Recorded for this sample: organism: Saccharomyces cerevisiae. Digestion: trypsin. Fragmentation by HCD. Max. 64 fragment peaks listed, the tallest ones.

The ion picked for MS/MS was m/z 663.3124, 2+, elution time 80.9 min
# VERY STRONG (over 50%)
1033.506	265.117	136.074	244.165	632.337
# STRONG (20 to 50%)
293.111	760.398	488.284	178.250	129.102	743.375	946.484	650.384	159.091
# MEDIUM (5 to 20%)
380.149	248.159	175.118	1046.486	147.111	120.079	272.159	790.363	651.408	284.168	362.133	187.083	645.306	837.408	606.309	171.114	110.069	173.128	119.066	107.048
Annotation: imm F (120.079) | y1-H2O (129.102) | imm Y (136.074) | y1 (147.111) | imm W (159.091) | y2 (244.165) | a2 (265.117) | b2 (293.111) | b3-H2O (362.133) | b3 (380.149) | y4 (488.284) | y6 (632.337) | y7-NH3 (743.375) | y7 (760.398) | y8 (946.484) | y9 (1033.506)
Top candidate: YESWQGSPFPK
Assignment confidence: secure
Formula: C63H84N14O18
Theoretical neutral mass: 1324.6088 Da
Error: +1.1 ppm
Intensity explained: 72%
Backbone bonds with an ion: 7 of 10